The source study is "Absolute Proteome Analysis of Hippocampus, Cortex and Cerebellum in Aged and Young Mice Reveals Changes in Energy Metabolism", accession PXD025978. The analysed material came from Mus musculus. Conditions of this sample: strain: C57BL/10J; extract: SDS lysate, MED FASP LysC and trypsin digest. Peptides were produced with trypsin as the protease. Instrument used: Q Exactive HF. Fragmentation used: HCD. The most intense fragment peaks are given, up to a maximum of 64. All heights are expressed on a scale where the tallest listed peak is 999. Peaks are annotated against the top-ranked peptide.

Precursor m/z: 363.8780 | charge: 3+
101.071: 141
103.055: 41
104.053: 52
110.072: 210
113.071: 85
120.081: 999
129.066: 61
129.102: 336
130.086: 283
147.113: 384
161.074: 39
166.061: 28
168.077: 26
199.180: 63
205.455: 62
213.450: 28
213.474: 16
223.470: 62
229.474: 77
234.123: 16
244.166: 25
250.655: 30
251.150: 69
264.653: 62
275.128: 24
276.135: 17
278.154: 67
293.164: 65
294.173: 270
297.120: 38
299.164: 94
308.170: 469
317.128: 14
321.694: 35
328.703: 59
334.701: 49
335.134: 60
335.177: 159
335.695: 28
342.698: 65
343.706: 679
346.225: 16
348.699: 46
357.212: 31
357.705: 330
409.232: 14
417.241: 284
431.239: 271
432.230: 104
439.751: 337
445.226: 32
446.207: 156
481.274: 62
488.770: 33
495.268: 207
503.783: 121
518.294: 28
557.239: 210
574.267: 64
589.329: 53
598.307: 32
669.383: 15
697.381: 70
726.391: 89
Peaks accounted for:
- y1, 147.113
- y5, 518.294
- y6, 589.329
- y7, 726.391
- y8²⁺, 432.230
- y9²⁺, 488.770
- b4²⁺, 251.150
- y1-H2O, 129.102
- y1-NH3, 130.086
- b3-H2O, 346.225
- a2, 199.180
- immonium H, 110.072
Possible peptides:
  LLHHAANSVK, very high, 99%
Chemical formula: C48H80N16O13; Theoretical neutral mass: 1088.6091 Da; Precursor error: +2.8 ppm; Matched intensity: 21%; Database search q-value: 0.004; Measured neutral mass: 1088.612 Da; Termini: one end was not made by the enzyme